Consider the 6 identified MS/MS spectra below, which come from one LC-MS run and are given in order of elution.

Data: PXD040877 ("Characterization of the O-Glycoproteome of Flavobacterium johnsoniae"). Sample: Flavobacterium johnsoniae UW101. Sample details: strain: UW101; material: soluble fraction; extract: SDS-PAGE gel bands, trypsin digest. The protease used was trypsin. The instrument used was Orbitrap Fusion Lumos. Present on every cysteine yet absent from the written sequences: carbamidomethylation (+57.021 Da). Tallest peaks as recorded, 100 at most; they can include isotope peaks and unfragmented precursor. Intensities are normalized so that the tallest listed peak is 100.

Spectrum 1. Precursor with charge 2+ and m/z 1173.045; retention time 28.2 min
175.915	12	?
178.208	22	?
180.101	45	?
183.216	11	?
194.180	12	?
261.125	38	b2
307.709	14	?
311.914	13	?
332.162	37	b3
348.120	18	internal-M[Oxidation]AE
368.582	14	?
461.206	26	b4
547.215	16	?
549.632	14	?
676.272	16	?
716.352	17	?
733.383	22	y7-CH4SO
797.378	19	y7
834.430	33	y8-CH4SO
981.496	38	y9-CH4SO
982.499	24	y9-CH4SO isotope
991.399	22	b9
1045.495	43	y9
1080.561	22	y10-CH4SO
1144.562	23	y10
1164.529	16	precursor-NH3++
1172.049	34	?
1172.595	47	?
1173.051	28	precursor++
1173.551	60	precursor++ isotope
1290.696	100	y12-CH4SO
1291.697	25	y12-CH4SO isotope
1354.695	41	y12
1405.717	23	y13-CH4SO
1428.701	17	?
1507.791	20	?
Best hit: IM[Oxidation]AEGQETDPIVFTSNSSM[Oxidation]KK
Confidence in the match: fairly high, 90%

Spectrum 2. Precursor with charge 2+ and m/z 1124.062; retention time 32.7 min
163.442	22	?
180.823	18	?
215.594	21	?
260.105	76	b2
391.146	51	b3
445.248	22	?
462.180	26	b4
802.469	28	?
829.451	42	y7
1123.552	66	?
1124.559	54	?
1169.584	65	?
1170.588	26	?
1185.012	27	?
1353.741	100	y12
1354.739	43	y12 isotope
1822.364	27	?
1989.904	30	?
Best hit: MQMAVFADPEIGKPAITHYK
Confidence in the match: fairly high, 90%

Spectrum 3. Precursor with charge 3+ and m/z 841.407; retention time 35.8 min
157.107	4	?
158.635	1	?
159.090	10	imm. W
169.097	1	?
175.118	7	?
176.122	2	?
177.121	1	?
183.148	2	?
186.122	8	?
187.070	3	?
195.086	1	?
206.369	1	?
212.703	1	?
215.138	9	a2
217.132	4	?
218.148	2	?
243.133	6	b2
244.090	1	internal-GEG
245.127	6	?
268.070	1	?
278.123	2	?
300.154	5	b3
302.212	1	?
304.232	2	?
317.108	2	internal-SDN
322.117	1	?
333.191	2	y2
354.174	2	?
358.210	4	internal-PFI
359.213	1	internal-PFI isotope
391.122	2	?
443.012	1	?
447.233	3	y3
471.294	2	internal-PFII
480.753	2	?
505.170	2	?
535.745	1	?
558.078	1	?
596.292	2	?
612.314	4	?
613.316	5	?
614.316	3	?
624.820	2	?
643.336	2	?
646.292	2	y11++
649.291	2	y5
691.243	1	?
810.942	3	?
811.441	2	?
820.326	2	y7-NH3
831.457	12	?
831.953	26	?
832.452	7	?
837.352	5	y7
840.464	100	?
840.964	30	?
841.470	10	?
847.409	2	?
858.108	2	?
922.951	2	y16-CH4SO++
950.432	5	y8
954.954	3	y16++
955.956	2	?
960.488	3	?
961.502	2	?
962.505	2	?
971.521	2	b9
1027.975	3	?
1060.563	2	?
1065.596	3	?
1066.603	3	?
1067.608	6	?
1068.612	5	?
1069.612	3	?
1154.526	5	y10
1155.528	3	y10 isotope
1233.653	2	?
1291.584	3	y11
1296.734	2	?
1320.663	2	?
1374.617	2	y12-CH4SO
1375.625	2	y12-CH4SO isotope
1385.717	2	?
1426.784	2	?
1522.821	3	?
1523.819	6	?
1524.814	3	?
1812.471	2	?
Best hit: IEGEGKPFIIM[Oxidation]HGFLGMSDNWK
Confidence in the match: high, 99%

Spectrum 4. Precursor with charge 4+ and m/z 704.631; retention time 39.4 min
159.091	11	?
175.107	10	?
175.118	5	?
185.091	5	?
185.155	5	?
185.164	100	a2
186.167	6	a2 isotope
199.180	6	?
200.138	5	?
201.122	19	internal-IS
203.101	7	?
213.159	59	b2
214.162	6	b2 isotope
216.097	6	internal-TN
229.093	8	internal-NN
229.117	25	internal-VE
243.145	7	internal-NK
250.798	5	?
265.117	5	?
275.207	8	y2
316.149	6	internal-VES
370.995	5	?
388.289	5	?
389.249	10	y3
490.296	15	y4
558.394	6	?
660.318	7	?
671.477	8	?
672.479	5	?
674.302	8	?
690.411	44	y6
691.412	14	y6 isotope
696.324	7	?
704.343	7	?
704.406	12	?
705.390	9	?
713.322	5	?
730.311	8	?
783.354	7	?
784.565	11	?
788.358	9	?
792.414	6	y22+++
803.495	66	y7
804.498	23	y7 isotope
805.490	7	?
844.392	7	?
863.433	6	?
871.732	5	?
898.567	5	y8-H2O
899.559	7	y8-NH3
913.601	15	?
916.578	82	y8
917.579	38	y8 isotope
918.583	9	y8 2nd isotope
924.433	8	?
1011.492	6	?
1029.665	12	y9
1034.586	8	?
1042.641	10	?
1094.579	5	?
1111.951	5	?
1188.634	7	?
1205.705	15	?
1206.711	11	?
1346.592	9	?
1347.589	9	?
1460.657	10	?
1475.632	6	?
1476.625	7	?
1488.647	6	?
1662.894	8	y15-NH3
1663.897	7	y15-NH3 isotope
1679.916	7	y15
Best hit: VIVESTGEAHISSTFNNIIISLTNKK
Confidence in the match: fairly high, 90%

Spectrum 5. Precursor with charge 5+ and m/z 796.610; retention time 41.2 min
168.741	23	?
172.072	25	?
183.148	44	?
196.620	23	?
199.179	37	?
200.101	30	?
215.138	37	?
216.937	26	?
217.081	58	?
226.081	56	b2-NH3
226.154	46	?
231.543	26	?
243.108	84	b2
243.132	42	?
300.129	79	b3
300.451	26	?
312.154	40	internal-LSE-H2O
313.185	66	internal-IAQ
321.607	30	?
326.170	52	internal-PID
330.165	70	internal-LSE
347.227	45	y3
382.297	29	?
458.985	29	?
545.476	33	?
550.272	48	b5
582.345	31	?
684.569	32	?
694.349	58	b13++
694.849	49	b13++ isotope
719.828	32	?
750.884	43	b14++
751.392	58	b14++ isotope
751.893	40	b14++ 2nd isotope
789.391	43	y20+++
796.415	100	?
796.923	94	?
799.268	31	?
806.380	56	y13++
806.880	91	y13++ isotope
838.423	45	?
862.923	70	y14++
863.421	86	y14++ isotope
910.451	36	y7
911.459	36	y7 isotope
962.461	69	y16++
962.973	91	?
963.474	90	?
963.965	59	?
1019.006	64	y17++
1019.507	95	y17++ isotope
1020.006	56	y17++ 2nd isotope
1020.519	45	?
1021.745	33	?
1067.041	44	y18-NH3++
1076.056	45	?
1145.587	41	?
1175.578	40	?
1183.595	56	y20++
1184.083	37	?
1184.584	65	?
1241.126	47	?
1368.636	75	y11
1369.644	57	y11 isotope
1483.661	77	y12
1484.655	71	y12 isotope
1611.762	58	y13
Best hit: NQGLHPKPIDSAELLSEIIAQIKDTNNEYREDSLK
Confidence in the match: fairly high, 90%

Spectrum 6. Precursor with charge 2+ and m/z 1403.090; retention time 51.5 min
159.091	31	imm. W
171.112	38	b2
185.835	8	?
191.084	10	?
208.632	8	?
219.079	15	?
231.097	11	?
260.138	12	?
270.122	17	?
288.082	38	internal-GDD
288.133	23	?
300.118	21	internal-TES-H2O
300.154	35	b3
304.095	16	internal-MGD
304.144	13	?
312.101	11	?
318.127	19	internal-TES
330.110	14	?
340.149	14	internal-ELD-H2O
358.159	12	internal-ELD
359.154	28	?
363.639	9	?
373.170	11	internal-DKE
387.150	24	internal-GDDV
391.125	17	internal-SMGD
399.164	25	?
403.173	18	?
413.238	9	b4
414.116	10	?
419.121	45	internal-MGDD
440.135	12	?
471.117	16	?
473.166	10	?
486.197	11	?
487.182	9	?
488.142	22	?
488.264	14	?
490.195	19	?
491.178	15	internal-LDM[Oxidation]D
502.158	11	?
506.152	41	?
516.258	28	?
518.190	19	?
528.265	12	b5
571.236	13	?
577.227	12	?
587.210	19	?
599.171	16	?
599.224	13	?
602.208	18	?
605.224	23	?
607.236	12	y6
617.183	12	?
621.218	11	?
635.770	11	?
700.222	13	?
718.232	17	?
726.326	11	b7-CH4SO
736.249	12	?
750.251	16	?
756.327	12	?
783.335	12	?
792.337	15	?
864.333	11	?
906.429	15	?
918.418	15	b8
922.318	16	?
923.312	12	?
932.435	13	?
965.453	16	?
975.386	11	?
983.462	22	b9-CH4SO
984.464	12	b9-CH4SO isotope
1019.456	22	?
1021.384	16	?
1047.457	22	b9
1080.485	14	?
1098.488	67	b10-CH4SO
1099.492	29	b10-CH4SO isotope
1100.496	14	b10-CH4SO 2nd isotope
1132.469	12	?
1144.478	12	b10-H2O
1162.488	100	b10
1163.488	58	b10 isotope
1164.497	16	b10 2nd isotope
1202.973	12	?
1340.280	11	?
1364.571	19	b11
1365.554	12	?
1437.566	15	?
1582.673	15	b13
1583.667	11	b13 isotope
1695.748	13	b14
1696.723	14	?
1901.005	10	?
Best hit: AVELDM[Oxidation]DKEDW[Oxidation]FAIWTESMGDDVA
Confidence in the match: high, 99%